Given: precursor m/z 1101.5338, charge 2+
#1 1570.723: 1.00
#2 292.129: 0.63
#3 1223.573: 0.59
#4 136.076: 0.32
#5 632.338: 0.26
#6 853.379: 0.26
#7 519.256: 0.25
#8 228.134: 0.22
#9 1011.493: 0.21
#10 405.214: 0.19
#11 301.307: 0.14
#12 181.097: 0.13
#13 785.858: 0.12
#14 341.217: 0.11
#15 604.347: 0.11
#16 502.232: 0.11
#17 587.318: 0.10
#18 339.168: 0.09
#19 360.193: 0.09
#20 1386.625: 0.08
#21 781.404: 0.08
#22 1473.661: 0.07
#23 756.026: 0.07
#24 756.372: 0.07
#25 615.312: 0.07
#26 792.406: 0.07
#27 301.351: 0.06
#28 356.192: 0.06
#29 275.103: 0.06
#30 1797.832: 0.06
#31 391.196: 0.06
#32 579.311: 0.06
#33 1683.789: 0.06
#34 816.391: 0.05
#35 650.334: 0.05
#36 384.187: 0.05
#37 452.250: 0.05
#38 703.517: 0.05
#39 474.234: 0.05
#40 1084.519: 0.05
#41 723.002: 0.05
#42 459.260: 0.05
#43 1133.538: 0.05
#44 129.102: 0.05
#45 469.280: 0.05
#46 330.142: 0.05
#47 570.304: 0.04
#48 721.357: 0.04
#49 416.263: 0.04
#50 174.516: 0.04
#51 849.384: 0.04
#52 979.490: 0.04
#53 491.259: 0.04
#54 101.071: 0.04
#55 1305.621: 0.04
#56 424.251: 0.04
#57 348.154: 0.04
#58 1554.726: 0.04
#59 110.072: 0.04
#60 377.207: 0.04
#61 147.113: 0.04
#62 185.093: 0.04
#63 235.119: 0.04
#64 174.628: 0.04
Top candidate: YQLNLPSYPDTECVYRLQ, high
PTMs: none
Explained intensity: 69%
Bond coverage: 10 of 17
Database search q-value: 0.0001
Residues the ladder does not order: Y1-Q2, P9-D10, T11-E12, C13-Y15, R16-Q18
Fragment matches:
#1 1570.723: 1.00 y13
#2 292.129: 0.63 b2
#3 1223.573: 0.59 y10
#4 136.076: 0.32 Imm-Y
#5 632.338: 0.26 b5
#6 853.379: 0.26 n/a
#7 519.256: 0.25 b4
#8 228.134: 0.22 LN internal
#9 1011.493: 0.21 y8
#10 405.214: 0.19 b3
#11 301.307: 0.14 n/a
#12 181.097: 0.13 n/a
#13 785.858: 0.12 y13(2+)
#14 341.217: 0.11 LNL internal
#15 604.347: 0.11 a5
#16 502.232: 0.11 b4-17
#17 587.318: 0.10 n/a
#18 339.168: 0.09 n/a
#19 360.193: 0.09 n/a
#20 1386.625: 0.08 y11
#21 781.404: 0.08 y6
#22 1473.661: 0.07 y12
#23 756.026: 0.07 n/a
#24 756.372: 0.07 n/a
#25 615.312: 0.07 b5-17
#26 792.406: 0.07 n/a
#27 301.351: 0.06 n/a
#28 356.192: 0.06 QLN internal
#29 275.103: 0.06 b2-17
#30 1797.832: 0.06 y15
#31 391.196: 0.06 n/a
#32 579.311: 0.06 n/a
#33 1683.789: 0.06 y14
#34 816.391: 0.05 n/a
#35 650.334: 0.05 n/a
#36 384.187: 0.05 n/a
#37 452.250: 0.05 n/a
#38 703.517: 0.05 n/a
#39 474.234: 0.05 n/a
#40 1084.519: 0.05 n/a
#41 723.002: 0.05 n/a
#42 459.260: 0.05 n/a
#43 1133.538: 0.05 n/a
#44 129.102: 0.05 n/a
#45 469.280: 0.05 QLNL internal
#46 330.142: 0.05 PSY-18 internal
#47 570.304: 0.04 n/a
#48 721.357: 0.04 n/a
#49 416.263: 0.04 y3
#50 174.516: 0.04 n/a
#51 849.384: 0.04 n/a
#52 979.490: 0.04 b8
#53 491.259: 0.04 a4
#54 101.071: 0.04 Imm-Q
#55 1305.621: 0.04 n/a
#56 424.251: 0.04 n/a
#57 348.154: 0.04 PSY internal
#58 1554.726: 0.04 n/a
#59 110.072: 0.04 n/a
#60 377.207: 0.04 n/a
#61 147.113: 0.04 n/a
#62 185.093: 0.04 PS internal
#63 235.119: 0.04 n/a
#64 174.628: 0.04 n/a

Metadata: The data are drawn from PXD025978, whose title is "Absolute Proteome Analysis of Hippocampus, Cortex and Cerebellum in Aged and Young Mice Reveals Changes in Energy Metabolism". Species of origin: Mus musculus. Sample conditions: strain: C57BL/10J; extract: SDS lysate, MED FASP LysC and trypsin digest. The enzyme used for digestion was trypsin. Fragment spectra were generated by HCD and measured on Q Exactive HF.